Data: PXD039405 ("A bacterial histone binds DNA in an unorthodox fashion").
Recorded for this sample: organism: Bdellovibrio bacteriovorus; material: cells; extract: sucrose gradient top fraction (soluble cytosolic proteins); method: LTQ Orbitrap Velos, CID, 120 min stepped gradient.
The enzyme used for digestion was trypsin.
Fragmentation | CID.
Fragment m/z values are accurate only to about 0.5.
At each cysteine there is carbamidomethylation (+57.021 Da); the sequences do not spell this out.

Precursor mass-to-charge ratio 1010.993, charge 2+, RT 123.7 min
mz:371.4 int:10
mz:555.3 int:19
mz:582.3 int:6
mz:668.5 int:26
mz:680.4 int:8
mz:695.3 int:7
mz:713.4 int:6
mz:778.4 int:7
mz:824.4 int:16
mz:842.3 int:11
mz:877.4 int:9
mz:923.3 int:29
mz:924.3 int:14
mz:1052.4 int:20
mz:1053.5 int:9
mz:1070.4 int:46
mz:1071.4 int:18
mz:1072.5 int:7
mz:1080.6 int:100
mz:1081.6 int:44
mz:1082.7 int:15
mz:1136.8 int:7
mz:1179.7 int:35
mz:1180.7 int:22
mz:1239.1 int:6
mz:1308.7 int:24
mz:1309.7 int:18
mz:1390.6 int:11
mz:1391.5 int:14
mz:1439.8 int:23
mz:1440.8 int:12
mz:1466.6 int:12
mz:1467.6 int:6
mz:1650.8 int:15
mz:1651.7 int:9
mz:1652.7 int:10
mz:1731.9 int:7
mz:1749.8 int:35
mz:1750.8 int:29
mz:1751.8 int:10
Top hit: TEM[Oxidation]GFMEVEPGEIALVPR, probability 98%
Matched intensity: 86% | Bonds covered: 9 of 17 | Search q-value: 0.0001 | Organism: Bdellovibrio bacteriovorus | Precursor neutral mass: 2019.971 Da | Residues whose order the peaks leave open: T1-F5, P10-E12, A14-L15, P17-R18
Ions assigned: 1080.6: y10, 1070.4: b9, 1081.6: y10 isotope, 1179.7: y11, 1749.8: b16, 1750.8: b16 isotope, 923.3: b8-H2O, 668.5: y6, 1308.7: y12, 1439.8: y13, 1180.7: y11 isotope, 1052.4: b9-H2O, 555.3: y5, 1071.4: b9 isotope, 1309.7: y12 isotope, 824.4: b7-H2O, 1650.8: b15, 924.3: b8-H2O isotope, 1466.6: b13, 1440.8: y13 isotope, 842.3: b7, 371.4: y3, 1053.5: b9-H2O isotope, 1651.7: b15 isotope, 695.3: b6-H2O, 1731.9: b16-H2O, 713.4: b6, 582.3: b5, 1467.6: b13 isotope